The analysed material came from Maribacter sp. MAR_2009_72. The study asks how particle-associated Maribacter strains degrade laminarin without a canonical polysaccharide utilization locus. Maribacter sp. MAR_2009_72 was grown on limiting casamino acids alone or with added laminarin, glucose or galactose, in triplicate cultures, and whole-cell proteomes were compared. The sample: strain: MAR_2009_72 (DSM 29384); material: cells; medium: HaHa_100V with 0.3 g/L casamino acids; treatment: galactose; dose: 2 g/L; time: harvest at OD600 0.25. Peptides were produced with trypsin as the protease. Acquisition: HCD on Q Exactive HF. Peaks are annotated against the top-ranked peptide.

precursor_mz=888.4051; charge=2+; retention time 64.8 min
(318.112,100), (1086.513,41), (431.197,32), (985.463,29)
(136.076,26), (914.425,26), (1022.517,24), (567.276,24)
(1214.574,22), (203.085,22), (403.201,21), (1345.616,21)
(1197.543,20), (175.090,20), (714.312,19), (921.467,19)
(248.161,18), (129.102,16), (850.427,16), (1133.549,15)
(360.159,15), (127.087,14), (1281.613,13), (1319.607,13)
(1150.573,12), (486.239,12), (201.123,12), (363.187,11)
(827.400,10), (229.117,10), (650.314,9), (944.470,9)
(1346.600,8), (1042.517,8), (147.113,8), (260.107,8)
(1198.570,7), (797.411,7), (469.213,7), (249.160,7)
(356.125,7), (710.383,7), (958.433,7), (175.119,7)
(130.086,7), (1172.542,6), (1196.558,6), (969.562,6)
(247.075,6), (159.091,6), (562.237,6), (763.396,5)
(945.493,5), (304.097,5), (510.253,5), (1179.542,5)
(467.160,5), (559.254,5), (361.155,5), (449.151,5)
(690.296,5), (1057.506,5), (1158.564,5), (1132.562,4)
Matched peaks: 147.113 -> y1 +K, 248.161 -> y2 +T, 363.187 -> y3 +D, 510.253 -> y4 +F, 567.276 -> y5 +G, 714.312 -> y6 +M(ox), 827.400 -> y7 +L, 914.425 -> y8 +S, 985.463 -> y9 +A, 1086.513 -> y10 +T, 1214.574 -> y11 +Q, 1345.616 -> y12 +M, 203.085 -> b2 +AM, 318.112 -> b3 +D, 431.197 -> b4 +L, 562.237 -> b5 +M, 690.296 -> b6 +Q, 129.102 -> y1-H2O, 130.086 -> y1-NH3, 650.314 -> y6-CH4SO, 763.396 -> y7-CH4SO, 850.427 -> y8-CH4SO, 921.467 -> y9-CH4SO, 1022.517 -> y10-CH4SO, 1150.573 -> y11-CH4SO, 1196.558 -> y11-H2O, 1197.543 -> y11-NH3, 1281.613 -> y12-CH4SO, 175.090 -> a2, 403.201 -> a4, 201.123 -> internal SL, 229.117 -> internal DL, 247.075 -> internal MD, 260.107 -> internal MQ, 360.159 -> internal MDL, 361.155 -> internal MQT, 467.160 -> internal M(ox)GFD
Plausible peptides:
- AMDLMQTASLM(ox)GFDTK, high, 99%
Modified residues: oxidation on M11; Monoisotopic mass: 1774.7940 Da; Mass error: +0.9 ppm; Bonds covered: 14 of 15; Stretches of unproven order: A1-M2